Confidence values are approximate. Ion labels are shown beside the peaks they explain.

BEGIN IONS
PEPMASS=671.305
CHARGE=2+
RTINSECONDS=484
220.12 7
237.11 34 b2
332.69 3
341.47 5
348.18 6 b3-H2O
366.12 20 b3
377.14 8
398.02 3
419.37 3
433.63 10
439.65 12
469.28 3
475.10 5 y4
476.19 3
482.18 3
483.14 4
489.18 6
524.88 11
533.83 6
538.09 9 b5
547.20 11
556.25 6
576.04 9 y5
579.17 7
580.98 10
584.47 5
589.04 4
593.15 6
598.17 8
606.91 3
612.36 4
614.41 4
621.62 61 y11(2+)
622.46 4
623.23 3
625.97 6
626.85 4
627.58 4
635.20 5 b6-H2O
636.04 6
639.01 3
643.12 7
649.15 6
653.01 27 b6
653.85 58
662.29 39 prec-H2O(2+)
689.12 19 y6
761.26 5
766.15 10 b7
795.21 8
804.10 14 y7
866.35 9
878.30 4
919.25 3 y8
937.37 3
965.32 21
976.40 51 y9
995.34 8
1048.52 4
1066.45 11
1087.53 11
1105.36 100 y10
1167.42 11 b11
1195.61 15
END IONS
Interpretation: VHEGDDLTNADR
Estimated probability: 99%
PTMs: none | Molecular formula: C53H84N18O23 | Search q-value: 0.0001 | Measured neutral mass: 1340.595 Da

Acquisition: The digesting enzyme was trypsin. How were the spectra acquired? On Orbitrap Fusion Lumos, using CID. Low-resolution MS/MS; allow 0.5 m/z on fragment masses.